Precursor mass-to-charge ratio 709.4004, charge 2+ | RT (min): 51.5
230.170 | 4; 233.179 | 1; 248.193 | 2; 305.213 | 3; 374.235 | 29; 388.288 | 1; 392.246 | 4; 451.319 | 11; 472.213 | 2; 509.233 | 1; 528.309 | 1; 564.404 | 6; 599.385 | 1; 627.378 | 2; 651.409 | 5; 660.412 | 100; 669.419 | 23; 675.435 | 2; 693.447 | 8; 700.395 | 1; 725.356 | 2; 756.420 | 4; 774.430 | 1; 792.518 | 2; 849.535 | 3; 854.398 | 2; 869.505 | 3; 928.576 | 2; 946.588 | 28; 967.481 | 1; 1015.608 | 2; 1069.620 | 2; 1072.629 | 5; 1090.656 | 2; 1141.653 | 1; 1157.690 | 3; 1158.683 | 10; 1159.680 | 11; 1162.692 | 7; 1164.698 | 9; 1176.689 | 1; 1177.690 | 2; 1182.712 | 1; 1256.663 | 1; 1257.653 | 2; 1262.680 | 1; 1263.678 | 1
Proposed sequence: (+304.21)-S(+79.97)PGVEIK(+304.21)
Reliability: very high, 99%
Formula: C48[13C]14H107N10[15N]4O20P
Calculated mass: 1416.7875 Da
Cleavages seen: 6 of 6
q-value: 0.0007
Protein match: BTB/POZ domain-containing protein KCTD3 (KCTD3, Q9Y597)
Protein positions: 711-717
Order not shown by the fragments: none
Matched peaks: 305.213 tag ion, 451.319 y1, 472.213 b1, 528.309 b3-H3PO4, 564.404 y2, 627.378 b4-H3PO4, 660.412 precursor-H3PO4²⁺, 675.435 y3-H2O, 693.447 y3, 700.395 precursor-H2O²⁺, 725.356 b4, 756.420 b5-H3PO4, 792.518 y4, 849.535 y5, 854.398 b5, 869.505 b6-H3PO4, 928.576 y6-H2O, 946.588 y6, 967.481 b6

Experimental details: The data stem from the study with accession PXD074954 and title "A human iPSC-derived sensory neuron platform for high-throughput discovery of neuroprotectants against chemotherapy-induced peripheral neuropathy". The biological material was derived from Homo sapiens. The study builds a human iPSC-derived sensory neuron model of paclitaxel-induced axon degeneration and screens kinase inhibitors for neuroprotection, identifying STE20 kinases (MAP4K4, MINK1, TNIK) as targets. This dataset holds the 24 high-pH reversed-phase fractions of one TMTpro 18plex phosphoproteome multiplex, in which the compared conditions are mixed within each run. Sample details: run type: fraction series; extract: Fe-NTA phosphopeptide enrichment; fraction: 6. Enzymatic digestion was performed using trypsin. Spectra were acquired by HCD fragmentation; the instrument was Orbitrap Ascend.